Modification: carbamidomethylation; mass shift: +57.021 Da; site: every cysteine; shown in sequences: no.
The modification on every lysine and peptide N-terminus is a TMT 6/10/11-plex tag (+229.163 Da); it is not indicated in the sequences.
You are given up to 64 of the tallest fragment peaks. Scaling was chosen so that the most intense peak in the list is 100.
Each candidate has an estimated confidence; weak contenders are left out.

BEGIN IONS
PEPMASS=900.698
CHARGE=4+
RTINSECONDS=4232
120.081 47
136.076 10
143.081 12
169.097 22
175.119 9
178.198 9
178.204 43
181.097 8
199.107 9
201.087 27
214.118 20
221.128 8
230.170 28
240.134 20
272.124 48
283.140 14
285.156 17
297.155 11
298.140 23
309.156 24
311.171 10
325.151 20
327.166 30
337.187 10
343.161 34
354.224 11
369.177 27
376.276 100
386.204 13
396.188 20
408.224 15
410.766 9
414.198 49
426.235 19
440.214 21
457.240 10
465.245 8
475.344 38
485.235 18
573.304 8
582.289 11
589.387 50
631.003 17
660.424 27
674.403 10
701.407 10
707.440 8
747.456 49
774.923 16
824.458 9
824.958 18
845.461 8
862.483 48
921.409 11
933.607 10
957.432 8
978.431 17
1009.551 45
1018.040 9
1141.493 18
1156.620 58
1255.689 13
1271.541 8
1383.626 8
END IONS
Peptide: VLGAHILGPGAGEM(+15.99)VNEAALALEYGASCEDIAR (0.85); else something unlisted (0.15)
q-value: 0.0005
From protein: Dihydrolipoyl dehydrogenase, mitochondrial (Dld, O08749)
Position in protein: 450-482
Taxon: Mus musculus
Observed mass: 3598.763 Da
Residues the ladder does not order: V1-H5, G8-E13, N16-A21, L22-E23, A26-A32
Fragment assignments: 136.076 [Imm-Y], 175.119 [y1], 230.170 [cleaved tag], 354.224 [b5++], 410.766 [b6++], 457.240 [y4-NH3], 701.407 [b13++], 707.440 [b5], 774.923 [b14++], 824.458 [b15++], 824.958 [b15++ iso1], 921.409 [y8], 933.607 [b7], 978.431 [y9], 1141.493 [y10], 1383.626 [y12]

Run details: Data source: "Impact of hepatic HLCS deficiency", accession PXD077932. In terms of species, the sample is from Mus musculus. Sample conditions: run type: fraction series; material: liver; genotype: Hlcs floxed; time: 24 h fasted; tmt mix: eGFP-injected control and iCre-injected Hlcs liver knockout; fraction: 5. Proteolysis: trypsin. The spectra come from Orbitrap Fusion Lumos, and fragmentation was by HCD.